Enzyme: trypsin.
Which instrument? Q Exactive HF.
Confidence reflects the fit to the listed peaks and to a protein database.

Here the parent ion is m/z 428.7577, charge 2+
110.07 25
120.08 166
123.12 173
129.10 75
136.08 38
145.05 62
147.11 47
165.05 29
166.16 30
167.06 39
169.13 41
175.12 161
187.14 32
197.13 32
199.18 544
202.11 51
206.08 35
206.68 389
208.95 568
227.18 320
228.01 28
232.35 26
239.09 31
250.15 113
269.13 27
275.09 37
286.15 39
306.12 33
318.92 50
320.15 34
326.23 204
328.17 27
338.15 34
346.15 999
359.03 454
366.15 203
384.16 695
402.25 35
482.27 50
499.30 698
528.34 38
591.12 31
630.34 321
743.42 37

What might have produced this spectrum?
1. LLMPVQR [99%]

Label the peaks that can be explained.
y1 at 175.12; a2 at 199.18; b2 at 227.18; y4^2+ at 250.15; y2-NH3 at 286.15; int(MPV) at 328.17; y3 at 402.25; y4-NH3 at 482.27; y4 at 499.30; y5 at 630.34; y6 at 743.42

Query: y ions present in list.
y1, y3, y4, y5 and y6.